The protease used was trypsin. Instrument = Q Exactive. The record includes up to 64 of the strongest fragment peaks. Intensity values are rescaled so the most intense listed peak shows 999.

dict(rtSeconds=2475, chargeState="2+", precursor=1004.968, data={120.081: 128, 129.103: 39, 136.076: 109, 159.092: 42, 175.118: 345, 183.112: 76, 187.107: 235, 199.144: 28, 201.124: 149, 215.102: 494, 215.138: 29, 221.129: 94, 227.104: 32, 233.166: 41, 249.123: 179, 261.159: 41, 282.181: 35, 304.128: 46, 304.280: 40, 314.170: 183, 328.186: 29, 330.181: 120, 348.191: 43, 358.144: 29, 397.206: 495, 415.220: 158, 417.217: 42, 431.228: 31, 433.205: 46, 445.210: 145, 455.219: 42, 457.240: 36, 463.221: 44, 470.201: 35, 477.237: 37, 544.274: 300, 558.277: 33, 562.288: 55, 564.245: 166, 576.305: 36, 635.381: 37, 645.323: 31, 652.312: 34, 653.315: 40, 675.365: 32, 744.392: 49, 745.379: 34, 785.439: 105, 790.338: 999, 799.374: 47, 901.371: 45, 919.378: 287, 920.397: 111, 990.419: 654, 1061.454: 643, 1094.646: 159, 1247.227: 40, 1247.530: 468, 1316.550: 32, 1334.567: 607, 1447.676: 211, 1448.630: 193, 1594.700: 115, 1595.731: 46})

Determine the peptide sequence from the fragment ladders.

The precursor m/z of 1004.968 at charge 2+ translates to a neutral mass of 2007.921 Da.

Series: y; read from: C-terminus; start: water plus a proton (19.018):
y1 175.118: +156.100 = R
y3 433.205: +258.087 = a mass that would fit E + E
y4 564.245: +131.040 = M
y6 790.338: +226.093 = a gap, perhaps E + P
y7 919.378: +129.040 = E
y8 990.419: +71.041 = A
y9 1061.454: +71.035 = A
y10 1247.530: +186.076 = W
y11 1334.567: +87.037 = S
y13 1594.700: +260.133 = a gap, perhaps F + L/I, or L/I + M(+15.99), or P + Y
Intact peptide (MH+) less the final y ion: 414.23 = residues not identified by this step

b-ion series, N-terminus onward, starting at 1.007 (a proton):
b2 215.102: +214.095 = a gap, perhaps D + V
b3 314.170: +99.068 = V
b4 415.220: +101.050 = T
b5 562.288: +147.068 = F
b6 675.365: +113.077 = L/I

Putting the steps together: {214.095}VTFLSWAAE{226.093}M{258.087}R. This is not a full sequence. L = Leu or Ile.

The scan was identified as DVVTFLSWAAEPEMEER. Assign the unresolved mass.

214.095 = DV (calculated 214.095)
226.093 = PE (calculated 226.095)
258.087 = EE (calculated 258.085)
Total: 2007.925 Da calculated, 2007.921 Da from the precursor.

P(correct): 0.99
Assignments: 120.081 = imm F; 159.092 = imm W; 175.118 = y1; 183.112 = internal VT-H2O; 187.107 = a2; 199.144 = internal VV; 201.124 = internal VT; 215.102 = b2; 221.129 = internal TF-CO; 227.104 = internal EP; 233.166 = internal FL-CO; 249.123 = internal TF; 261.159 = internal FL; 314.170 = b3; 330.181 = internal VTF-H2O; 348.191 = internal VTF; 358.144 = internal PEM; 397.206 = b4-H2O; 415.220 = b4; 433.205 = y3; 544.274 = b5-H2O; 562.288 = b5; 564.245 = y4; 675.365 = b6; 744.392 = b7-H2O; 790.338 = y6; 901.371 = y7-H2O; 919.378 = y7; 990.419 = y8; 1061.454 = y9; 1247.530 = y10; 1316.550 = y11-H2O; 1334.567 = y11; 1594.700 = y13